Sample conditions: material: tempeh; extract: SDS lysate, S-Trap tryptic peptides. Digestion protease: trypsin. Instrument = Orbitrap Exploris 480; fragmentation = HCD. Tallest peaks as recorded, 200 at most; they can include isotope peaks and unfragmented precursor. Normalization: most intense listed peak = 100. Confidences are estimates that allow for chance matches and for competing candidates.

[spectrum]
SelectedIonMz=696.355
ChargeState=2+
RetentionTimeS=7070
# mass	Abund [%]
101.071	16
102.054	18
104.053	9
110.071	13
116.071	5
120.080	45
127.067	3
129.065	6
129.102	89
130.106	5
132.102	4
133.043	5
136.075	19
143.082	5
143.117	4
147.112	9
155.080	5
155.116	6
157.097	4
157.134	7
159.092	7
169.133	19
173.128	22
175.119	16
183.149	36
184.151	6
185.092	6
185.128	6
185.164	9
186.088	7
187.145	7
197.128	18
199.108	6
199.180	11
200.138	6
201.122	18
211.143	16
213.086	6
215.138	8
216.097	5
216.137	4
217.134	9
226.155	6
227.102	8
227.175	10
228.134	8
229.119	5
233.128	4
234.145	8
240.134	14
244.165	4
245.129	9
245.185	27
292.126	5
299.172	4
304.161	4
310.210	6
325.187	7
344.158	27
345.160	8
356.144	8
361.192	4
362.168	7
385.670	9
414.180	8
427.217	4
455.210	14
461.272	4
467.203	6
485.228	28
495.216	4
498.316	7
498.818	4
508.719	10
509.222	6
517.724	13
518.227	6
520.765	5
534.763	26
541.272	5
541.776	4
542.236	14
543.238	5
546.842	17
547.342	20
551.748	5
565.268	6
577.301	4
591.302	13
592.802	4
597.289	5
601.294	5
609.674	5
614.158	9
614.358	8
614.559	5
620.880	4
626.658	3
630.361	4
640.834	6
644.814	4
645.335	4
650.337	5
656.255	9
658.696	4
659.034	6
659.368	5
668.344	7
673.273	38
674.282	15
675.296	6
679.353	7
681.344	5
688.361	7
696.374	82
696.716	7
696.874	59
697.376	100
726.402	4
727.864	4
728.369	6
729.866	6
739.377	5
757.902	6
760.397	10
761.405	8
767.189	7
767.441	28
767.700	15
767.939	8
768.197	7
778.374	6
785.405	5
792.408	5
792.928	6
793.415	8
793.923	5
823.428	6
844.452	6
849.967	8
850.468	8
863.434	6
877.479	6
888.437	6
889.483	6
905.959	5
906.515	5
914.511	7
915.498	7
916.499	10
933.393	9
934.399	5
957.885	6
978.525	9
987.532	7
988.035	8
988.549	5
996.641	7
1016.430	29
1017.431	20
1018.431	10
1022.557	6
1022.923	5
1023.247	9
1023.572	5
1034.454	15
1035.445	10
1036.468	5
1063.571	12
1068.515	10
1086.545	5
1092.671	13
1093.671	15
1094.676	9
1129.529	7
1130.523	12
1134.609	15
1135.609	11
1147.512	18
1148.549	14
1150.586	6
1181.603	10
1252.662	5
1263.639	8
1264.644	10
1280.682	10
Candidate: C(+57.02)GPVQMPYTLLL, near certain, 99%
Elemental formula: C63H102N14O17S2
Calculated mass: 1390.6989 Da
Cleavages seen: 7 of 11
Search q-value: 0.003
Ions assigned: {"673.273": "b6", "1016.430": "b9-18", "245.185": "y2", "1017.431": "b9-18+i", "136.075": "imm Y", "1147.512": "b10", "101.071": "imm Q", "1034.454": "b9", "674.282": "b6+i", "542.236": "b5", "227.175": "y2-18", "1018.431": "b9-18+2i", "933.393": "b8", "104.053": "imm M", "656.255": "b6-17", "978.525": "y8", "414.180": "b4", "1129.529": "b10-18", "133.043": "a1", "934.399": "b8+i", "543.238": "b5+i", "132.102": "y1"}